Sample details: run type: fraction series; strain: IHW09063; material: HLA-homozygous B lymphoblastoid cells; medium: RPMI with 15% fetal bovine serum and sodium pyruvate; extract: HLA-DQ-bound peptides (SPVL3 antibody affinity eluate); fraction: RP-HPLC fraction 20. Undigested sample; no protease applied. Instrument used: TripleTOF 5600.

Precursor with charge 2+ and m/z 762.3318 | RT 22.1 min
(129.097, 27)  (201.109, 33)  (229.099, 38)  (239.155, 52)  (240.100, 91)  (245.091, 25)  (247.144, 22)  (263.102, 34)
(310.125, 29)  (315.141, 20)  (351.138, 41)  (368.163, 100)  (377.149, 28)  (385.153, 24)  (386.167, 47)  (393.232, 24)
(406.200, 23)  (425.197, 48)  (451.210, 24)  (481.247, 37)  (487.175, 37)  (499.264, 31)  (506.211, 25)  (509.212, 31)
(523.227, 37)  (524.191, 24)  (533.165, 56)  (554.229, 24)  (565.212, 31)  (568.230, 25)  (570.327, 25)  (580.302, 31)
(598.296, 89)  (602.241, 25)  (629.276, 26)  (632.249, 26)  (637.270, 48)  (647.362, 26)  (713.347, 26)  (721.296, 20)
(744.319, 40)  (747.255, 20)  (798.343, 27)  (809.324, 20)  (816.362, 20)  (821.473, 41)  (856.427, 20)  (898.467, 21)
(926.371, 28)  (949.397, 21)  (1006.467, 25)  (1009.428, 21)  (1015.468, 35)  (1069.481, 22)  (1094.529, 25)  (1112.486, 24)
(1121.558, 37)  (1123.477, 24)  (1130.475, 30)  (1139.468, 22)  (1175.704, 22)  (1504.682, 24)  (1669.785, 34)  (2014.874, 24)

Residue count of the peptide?
Its length is 13 residues.

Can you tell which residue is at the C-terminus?
N, asparagine.

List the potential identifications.
EQQLVDCAQDFNN (confidence 0.99)

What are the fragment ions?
{"368.163": "b3-H2O", "240.100": "b2-H2O", "598.296": "b5", "637.270": "y5", "386.167": "b3", "229.099": "y2-H2O", "481.247": "b4-H2O", "1015.468": "b9", "580.302": "b5-H2O", "509.212": "y4", "499.264": "b4", "1130.475": "b10", "377.149": "y3-NH3", "926.371": "y8", "798.343": "b7-H2O", "713.347": "b6", "570.327": "a5", "1112.486": "b10-H2O", "816.362": "b7"}

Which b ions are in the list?
b3, b4, b5, b6, b7, b9 and b10.

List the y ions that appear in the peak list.
y4, y5 and y8.

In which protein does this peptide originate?
Pro-cathepsin H (CTSH, P09668), residues 166 to 178.

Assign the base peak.
The ion b3-H2O gives the peak at m/z 368.163; it corresponds to the first 3 residues (EQQ), charge 1+ after loss of water.